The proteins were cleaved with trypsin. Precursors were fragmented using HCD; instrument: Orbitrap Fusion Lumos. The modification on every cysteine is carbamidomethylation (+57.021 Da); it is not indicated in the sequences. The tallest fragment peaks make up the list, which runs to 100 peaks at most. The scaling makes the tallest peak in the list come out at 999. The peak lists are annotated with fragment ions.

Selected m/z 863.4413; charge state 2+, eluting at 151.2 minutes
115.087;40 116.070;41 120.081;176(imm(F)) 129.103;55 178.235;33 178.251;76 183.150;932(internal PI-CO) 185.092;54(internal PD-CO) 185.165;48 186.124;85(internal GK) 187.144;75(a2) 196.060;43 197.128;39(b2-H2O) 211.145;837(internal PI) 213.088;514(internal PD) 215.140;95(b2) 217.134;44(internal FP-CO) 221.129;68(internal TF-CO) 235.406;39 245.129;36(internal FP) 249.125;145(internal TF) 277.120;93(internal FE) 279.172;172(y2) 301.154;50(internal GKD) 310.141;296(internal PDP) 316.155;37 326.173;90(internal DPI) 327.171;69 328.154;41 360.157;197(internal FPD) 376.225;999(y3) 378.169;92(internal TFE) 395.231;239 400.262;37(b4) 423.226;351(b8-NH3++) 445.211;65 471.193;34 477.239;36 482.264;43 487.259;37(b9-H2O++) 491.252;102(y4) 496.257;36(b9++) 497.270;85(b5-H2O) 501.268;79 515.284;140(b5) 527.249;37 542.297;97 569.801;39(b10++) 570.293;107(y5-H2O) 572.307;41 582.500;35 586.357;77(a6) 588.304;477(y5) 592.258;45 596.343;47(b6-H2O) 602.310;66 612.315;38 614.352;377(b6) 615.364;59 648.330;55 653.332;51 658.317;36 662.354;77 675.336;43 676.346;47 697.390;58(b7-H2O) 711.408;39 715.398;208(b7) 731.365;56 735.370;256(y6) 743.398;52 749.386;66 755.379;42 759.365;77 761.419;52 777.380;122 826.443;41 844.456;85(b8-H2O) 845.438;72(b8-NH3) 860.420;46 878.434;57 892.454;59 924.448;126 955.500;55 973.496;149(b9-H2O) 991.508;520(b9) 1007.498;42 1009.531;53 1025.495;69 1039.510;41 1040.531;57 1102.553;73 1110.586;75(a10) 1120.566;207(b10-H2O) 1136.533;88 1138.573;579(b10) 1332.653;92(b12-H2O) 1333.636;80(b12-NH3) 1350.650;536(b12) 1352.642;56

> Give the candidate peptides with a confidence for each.
LTGKDVTFEFPDPIF
Estimated confidence: 99%

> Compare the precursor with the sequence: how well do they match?
Error +1.1 ppm vs. calculated m/z 863.4403.

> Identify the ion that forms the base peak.
The signal at m/z 376.225 is annotated y3: the last 3 residues (PIF), charge 1+.

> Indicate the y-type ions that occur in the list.
y2, y3, y4, y5 and y6.